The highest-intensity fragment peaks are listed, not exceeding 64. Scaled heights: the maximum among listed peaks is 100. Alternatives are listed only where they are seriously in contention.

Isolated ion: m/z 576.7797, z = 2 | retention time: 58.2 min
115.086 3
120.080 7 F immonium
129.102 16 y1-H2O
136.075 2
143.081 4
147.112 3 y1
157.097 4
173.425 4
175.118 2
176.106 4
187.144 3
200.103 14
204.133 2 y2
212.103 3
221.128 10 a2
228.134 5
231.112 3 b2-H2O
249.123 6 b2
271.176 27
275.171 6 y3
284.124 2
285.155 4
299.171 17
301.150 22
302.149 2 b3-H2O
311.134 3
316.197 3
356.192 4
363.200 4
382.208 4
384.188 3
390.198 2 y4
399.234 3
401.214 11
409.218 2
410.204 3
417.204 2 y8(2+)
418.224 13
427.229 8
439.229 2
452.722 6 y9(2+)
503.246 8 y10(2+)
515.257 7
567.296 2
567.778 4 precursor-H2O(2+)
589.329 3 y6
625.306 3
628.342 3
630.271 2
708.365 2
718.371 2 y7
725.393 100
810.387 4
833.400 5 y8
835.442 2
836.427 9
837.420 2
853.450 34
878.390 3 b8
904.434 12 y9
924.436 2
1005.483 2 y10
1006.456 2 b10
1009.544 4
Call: FTADEAKDAGK - 0.99
PTMs: none
Theoretical neutral mass: 1151.5459 Da
Precursor mass error: -0.9 ppm
Share of listed intensity explained: 23%
Observed mass: 1151.545 Da
Termini: one end was not made by the enzyme
Stretches of unproven order: A6-K7

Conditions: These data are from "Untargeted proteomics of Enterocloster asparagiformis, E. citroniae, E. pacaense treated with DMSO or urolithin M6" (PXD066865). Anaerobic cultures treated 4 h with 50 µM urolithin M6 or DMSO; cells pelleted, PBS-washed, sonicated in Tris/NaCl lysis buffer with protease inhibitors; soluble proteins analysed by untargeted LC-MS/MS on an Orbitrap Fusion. Sample conditions: material: cell lysate; treatment: vehicle (DMSO); time: 4 h. The protease here was trypsin. Instrument = Orbitrap Fusion.